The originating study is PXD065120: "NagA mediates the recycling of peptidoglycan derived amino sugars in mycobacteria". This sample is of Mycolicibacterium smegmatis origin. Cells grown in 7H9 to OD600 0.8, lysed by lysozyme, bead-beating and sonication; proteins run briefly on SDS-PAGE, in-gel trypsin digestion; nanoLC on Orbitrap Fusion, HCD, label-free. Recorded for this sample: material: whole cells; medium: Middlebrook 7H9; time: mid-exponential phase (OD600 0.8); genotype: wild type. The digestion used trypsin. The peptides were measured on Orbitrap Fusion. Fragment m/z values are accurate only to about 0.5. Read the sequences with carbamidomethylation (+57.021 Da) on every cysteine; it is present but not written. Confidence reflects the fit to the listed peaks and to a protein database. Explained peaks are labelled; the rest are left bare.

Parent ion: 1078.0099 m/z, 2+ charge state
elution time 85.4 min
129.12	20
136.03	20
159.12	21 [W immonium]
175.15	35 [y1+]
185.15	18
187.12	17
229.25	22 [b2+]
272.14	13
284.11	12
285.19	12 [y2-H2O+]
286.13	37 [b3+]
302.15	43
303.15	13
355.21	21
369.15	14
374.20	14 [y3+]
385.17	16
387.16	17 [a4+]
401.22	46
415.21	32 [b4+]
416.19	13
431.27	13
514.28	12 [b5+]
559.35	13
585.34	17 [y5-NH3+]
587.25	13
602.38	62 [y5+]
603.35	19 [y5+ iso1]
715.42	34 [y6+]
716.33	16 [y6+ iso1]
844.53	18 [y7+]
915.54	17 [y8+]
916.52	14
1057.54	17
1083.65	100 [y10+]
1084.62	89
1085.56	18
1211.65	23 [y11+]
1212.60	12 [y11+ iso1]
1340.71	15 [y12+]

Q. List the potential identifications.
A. IDGEVWDEQPAAELPMAQR - 99%

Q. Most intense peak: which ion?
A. You are looking at y10+ at m/z 1083.65, which corresponds to the last 10 residues (PAAELPMAQR), charge 1+.

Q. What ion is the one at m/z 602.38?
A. Ion y5+ is the peak at m/z 602.38: the last 5 residues (PMAQR), charge 1+.

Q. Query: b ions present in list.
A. b2, b3, b4 and b5.